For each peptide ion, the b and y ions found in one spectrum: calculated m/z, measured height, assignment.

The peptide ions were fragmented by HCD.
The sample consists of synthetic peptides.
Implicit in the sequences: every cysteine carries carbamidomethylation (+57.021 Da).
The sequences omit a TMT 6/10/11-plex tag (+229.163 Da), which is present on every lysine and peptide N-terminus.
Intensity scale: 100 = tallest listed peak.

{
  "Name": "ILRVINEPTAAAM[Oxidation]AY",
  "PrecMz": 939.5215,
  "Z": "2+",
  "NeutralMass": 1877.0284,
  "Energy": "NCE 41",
  "mzs": [182.081,253.118,343.254,400.154,456.338,534.342,582.869,612.439,633.393,668.911,704.430,711.508,739.948,824.592,938.635,1067.677,1265.778,1336.815],
  "intensities": [35,17,32,7,21,61,39,13,87,100,74,4,23,4,8,15,2,1],
  "ann": ["y1","y2","b1","y3","b2","b7^2","b8^2","b3","b9^2","b10^2","b11^2","b4","b12^2","b5","b6","b7","b9","b10"]
}

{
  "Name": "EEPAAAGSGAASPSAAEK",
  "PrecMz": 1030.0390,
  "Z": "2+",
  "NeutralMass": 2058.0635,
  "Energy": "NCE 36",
  "mzs": [359.213,376.276,488.255,505.318,576.355,585.308,647.393,656.345,727.382,734.425,786.415,798.419,831.477,855.441,918.509,942.473,989.547,999.494,1060.584,1070.532,1117.605,1141.569,1204.637,1228.601,1261.659,1332.696,1403.733,1571.823],
  "intensities": [49,54,100,24,23,10,12,27,35,4,3,21,54,7,22,6,11,6,4,9,8,9,4,10,11,7,2,2],
  "ann": ["b1","y1","b2","y2","y3","b3","y4","b4","b5","y5","y16^2","b6","y6","b7","y7","b8","y8","b9","y9","b10","y10","b11","y11","b12","y12","y13","y14","y16"]
}

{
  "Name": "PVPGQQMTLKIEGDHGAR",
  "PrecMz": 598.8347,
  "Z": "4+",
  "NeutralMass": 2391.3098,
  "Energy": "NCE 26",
  "mzs": [440.236,475.939,519.619,606.338,612.285,662.880,708.424,713.404,741.327,778.924,836.483,854.411],
  "intensities": [57,14,29,57,43,57,29,100,29,71,43,14],
  "ann": ["y4","y11^3","y12^3","y9^2","y6","y10^2","b5","y11^2","y7","y12^2","b6","y8"]
}

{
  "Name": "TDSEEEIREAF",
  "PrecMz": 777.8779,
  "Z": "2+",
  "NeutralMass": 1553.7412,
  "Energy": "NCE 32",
  "mzs": [166.086,237.123,331.218,366.166,446.245,522.267,533.277,595.299,635.351,659.820,662.319,695.338,764.394,791.362,893.436,920.405,1022.479,1033.489,1109.511,1224.538],
  "intensities": [11,5,10,2,55,7,8,30,73,18,27,12,21,42,21,100,4,19,46,14],
  "ann": ["y1","y2","b1","y3","b2","y4","b3","b8^2","y5","b9^2","b4","b10^2","y6","b5","y7","b6","y8","b7","y9","y10"]
}

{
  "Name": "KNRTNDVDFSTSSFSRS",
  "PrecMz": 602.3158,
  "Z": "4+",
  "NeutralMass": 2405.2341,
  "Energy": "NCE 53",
  "mzs": [106.050,262.151,286.529,294.218,320.211,349.183,351.239,358.226,396.568,429.290,429.591,467.933,496.251,536.835,583.283,587.428,594.349,643.883,670.315,701.396,771.363,858.395],
  "intensities": [9,34,4,18,7,43,18,17,100,10,7,32,76,21,88,9,83,6,44,50,22,12],
  "ann": ["y1","y2","b3^3","b1^2","b4^3","y3","b2^2","b5^3","b6^3","b3^2","b7^3","b8^3","y4","b5^2","y5","b1","b6^2","b7^2","y6","b8^2","y7","y8"]
}

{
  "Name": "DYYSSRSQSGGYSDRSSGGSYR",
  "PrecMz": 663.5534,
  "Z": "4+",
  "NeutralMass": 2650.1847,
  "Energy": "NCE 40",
  "mzs": [175.119,338.182,345.197,435.215,482.236,501.248,508.260,536.244,539.257,602.942,608.793,617.776,626.289,631.953,646.287,646.964,652.309,660.963,671.324,674.797,680.820,709.331,713.321,715.318,718.313,723.993,743.000,758.356,769.672,772.010,782.343,790.863,825.859,826.365,834.379,845.388,891.892,984.449],
  "intensities": [76,4,48,100,16,16,40,16,36,4,8,4,44,8,12,8,8,8,40,28,12,60,60,12,48,4,12,24,44,16,20,24,40,60,8,8,40,8],
  "ann": ["y1","y2","b1","y8^2","y4","b6^2","b2","y10^2","y5","y17^3","b8^2","y11^2","y6","y18^3","y12^2","b15^3","b9^2","y19^3","b3","y13^2","b10^2","b11^2","y7","y20^3","y14^2","b18^3","b19^3","b4","y21^3","b20^3","y15^2","b12^2","y16^2","b21^3","b13^2","b5","b14^2","y9"]
}

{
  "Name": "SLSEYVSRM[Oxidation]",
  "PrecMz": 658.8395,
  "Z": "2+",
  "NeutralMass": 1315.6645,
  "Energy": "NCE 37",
  "mzs": [166.053,317.202,430.286,517.318,576.317,646.361,671.318,809.424,887.393,908.493,995.525],
  "intensities": [10,26,19,18,29,100,3,87,2,38,24],
  "ann": ["y1","b1","b2","b3","b8^2","b4","y5","b5","y7","b6","b7"]
}

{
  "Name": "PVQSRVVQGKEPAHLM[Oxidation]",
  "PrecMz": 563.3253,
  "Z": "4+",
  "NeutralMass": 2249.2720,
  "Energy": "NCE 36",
  "mzs": [166.053,279.137,399.245,416.196,426.291,498.314,513.324,554.350,556.338,562.343,564.308,584.286,588.689,612.368,628.337,641.382,658.055,695.749,727.405,834.004,918.049],
  "intensities": [17,16,3,3,2,2,4,3,31,2,1,2,5,100,3,1,49,2,1,2,3],
  "ann": ["y1","y2","b5^2","y3","b2","b7^2","b10^3","b3","b11^3","b8^2","y8^2","y5","b12^3","b13^3","y9^2","b4","b14^3","b15^3","y11^2","b11^2","b13^2"]
}

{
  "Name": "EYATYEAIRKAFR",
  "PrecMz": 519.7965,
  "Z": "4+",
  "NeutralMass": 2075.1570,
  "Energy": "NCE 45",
  "mzs": [175.119,322.187,340.561,359.213,364.240,375.745,393.224,453.795,461.608,495.291,510.337,518.970,522.276,545.856,573.324,593.313,610.377,663.848,691.909,694.361,742.433,750.482,777.951,857.424,859.483,986.467,1057.504],
  "intensities": [62,8,2,100,29,11,13,2,4,8,2,3,86,10,5,63,8,2,9,37,10,3,11,6,14,4,2],
  "ann": ["y1","y2","y6^3","b1","y7^3","y4^2","y3","y5^2","y9^3","y10^3","y6^2","y11^3","b2","y7^2","y12^3","b3","y8^2","b9^2","y9^2","b4","y10^2","y4","y11^2","b5","y12^2","b6","b7"]
}

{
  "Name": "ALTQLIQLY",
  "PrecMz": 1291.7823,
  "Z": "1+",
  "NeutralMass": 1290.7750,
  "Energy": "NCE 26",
  "mzs": [301.207,414.291,423.224,515.339,643.398,756.482,869.566,878.498,997.624,1110.708],
  "intensities": [3,7,1,8,26,63,96,1,92,100],
  "ann": ["b1","b2","y3","b3","b4","b5","b6","y7","b7","b8"]
}

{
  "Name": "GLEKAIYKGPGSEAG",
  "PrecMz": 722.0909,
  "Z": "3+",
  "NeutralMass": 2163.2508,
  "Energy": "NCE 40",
  "mzs": [147.076,287.192,400.276,443.792,479.310,517.225,529.318,535.852,574.247,617.384,796.013,818.477,886.576,931.505,957.613,1070.697,1094.568,1207.652,1233.761],
  "intensities": [12,59,42,48,100,46,64,83,47,32,11,9,27,61,38,25,39,15,13],
  "ann": ["y2","b1","b2","b4^2","b5^2","y6","b3","b6^2","y7","b7^2","b8^2","y12^2","b4","y8","b5","b6","y9","y10","b7"]
}

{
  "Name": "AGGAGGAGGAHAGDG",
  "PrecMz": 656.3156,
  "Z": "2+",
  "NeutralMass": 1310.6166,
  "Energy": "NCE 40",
  "mzs": [191.066,301.207,358.229,415.250,456.184,486.287,497.257,532.775,543.309,600.330,671.367,728.389,785.410,856.447],
  "intensities": [3,13,7,7,12,9,22,6,7,29,16,20,75,100],
  "ann": ["y2","b1","b2","b3","y5","b4","b11^2","b12^2","b5","b6","b7","b8","b9","b10"]
}